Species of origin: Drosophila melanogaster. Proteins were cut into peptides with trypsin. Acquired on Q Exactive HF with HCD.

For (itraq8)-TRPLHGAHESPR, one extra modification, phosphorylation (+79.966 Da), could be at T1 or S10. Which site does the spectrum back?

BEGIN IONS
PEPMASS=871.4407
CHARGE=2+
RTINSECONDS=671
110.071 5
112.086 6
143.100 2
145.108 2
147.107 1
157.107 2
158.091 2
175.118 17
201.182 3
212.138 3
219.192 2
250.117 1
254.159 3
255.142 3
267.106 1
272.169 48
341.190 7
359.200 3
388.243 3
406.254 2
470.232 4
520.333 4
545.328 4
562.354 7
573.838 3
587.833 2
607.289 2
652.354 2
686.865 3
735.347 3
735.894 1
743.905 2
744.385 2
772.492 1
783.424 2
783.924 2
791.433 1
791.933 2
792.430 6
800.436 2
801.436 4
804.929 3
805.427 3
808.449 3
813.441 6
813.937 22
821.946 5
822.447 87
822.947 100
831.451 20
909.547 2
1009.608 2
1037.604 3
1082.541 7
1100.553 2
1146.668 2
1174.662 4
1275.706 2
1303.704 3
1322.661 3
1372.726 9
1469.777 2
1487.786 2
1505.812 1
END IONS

Answer: S10 ((itraq8)-TRPLHGAHES(ph)PR). The assignment to S10 agrees with b2 at 562.354, b7 at 1037.604 and b8 at 1174.662, while the assignment to T1 does not.

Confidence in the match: 0.99
Annotation: 110.071 [immonium H], 112.086 [immonium R-NH3], 157.107 [y1-H2O], 158.091 [y1-NH3], 175.118 [y1], 254.159 [y2-H2O], 255.142 [y2-NH3], 267.106 [internal-HE], 272.169 [y2], 341.190 [y3-H3PO4], 406.254 [b1], 470.232 [y4-H3PO4], 545.328 [b2-NH3], 562.354 [b2], 587.833 [b8++], 607.289 [y5-H3PO4], 652.354 [b9++], 686.865 [b10-H3PO4++], 735.347 [y7-H3PO4], 772.492 [b4], 822.447 [p-H3PO4++], 822.947 [p-H3PO4++ isotope], 909.547 [b5], 1009.608 [a7], 1037.604 [b7], 1082.541 [y10-H3PO4], 1146.668 [a8], 1174.662 [b8], 1275.706 [a9], 1303.704 [b9], 1372.726 [b10-H3PO4], 1469.777 [b11-H3PO4]